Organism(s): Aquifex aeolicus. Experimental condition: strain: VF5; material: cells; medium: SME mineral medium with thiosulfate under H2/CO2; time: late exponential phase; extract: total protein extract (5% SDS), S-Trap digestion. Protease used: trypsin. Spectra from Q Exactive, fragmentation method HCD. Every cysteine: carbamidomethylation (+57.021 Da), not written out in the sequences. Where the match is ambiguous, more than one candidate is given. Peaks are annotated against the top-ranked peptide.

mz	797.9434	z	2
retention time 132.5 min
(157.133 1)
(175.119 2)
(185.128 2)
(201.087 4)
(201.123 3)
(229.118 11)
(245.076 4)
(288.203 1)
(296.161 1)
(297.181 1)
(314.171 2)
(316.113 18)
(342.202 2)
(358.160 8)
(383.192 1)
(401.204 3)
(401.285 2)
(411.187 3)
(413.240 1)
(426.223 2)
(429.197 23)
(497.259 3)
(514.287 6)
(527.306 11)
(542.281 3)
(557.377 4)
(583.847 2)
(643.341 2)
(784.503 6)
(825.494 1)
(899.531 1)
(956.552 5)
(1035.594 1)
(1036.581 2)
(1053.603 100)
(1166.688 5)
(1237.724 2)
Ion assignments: 175.119 = y1+ +R, 288.203 = y2+ +L, 401.285 = y3+ +L, 557.377 = y5+ +GV, 784.503 = y7+ +NI, 899.531 = y8+ +D, 956.552 = y9+ +G, 1053.603 = y10+ +P, 527.306 = y10++, 1166.688 = y11+ +L, 583.847 = y11++, 1237.724 = y12+ +A, 229.118 = b2+ +LD, 358.160 = b3+ +E, 429.197 = b4+ +A, 542.281 = b5+ +L, 1035.594 = y10-H2O+, 1036.581 = y10-NH3+, 411.187 = b4-H2O+, 201.123 = a2+, 401.204 = a4+, 514.287 = a5+, 157.133 = AL-CO internal, 185.128 = AL internal, 201.087 = EA internal, 245.076 = DE internal, 296.161 = EAL-H2O internal, 314.171 = EAL internal, 316.113 = DEA internal, 383.192 = LPGD internal
Peptide: LDEALPGDNIGVLLR (99%)
Formula: C70H119N19O23 | Precursor mass error: -0.2 ppm | Matched intensity: 95% | From protein: Elongation factor Tu (tufA, O66429) | Taxon: Aquifex aeolicus